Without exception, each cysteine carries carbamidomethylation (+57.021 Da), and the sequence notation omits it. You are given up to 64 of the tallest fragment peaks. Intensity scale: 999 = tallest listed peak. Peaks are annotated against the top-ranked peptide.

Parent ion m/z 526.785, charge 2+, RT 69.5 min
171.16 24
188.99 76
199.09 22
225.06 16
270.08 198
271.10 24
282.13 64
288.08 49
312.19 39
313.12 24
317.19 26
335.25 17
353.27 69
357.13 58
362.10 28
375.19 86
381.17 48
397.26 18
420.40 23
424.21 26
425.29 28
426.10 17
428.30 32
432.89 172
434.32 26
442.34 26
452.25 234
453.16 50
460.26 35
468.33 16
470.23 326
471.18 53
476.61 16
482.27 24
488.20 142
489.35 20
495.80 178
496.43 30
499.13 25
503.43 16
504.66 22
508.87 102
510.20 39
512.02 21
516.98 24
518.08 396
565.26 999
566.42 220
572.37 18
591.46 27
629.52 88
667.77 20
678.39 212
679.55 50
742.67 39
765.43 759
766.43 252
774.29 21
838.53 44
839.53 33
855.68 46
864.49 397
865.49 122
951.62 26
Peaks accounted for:
381.17 → y3 +FSK
468.33 → y4 +S
565.26 → y5 +P
678.39 → y6 +I
765.43 → y7 +S
864.49 → y8 +V
432.89 → y8^2
951.62 → y9 +S
188.99 → b2 +TS
288.08 → b3 +V
375.19 → b4 +S
488.20 → b5 +I
171.16 → b2-H2O
270.08 → b3-H2O
357.13 → b4-H2O
470.23 → b5-H2O
460.26 → a5
518.08 → parent-H2O^2
471.18 → b5-H2O iso1
489.35 → b5 iso1
566.42 → y5 iso1
679.55 → y6 iso1
766.43 → y7 iso1
865.49 → y8 iso1
What it could be:
1. TSVSIPSFSK: very strong, 99%
Mods: none
Calculated monoisotopic mass: 1051.5550 Da
Intensity explained: 74%
Cleavages seen: 7 of 9
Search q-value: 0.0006
From protein: Glycine/D-amino acid oxidase-like deaminating enzyme/nitrite reductase/ring-hydroxylating ferredoxin subunit (HNR31_001152, A0A7V9Z5E8)
Taxon: Thermaerobacillus caldiproteolyticus
Measured neutral mass: 1051.555 Da
Order not shown by the fragments: F8-K10

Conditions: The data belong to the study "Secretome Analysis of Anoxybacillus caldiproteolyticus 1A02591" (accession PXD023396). The sample was sourced from Thermaerobacillus caldiproteolyticus. Secreted proteases of a thermophilic deep-sea hydrothermal vent bacterium were surveyed to understand its role in organic nitrogen degradation. The strain was grown in casein medium and the culture supernatant proteome was analysed in a single run. Conditions of this sample: strain: 1A02591; material: culture supernatant (secretome); medium: casein medium (0.3% casein, 0.2% yeast extract, artificial seawater, pH 7.5); time: 12 h growth at 55°C; extract: TCA/acetone precipitated proteins, trypsin digest; genome: JAEILW000000000. The peptides result from digestion with trypsin. MS/MS on LTQ Orbitrap Elite, fragmentation by CID. Fragments were measured at unit resolution, so match them within 0.5 m/z.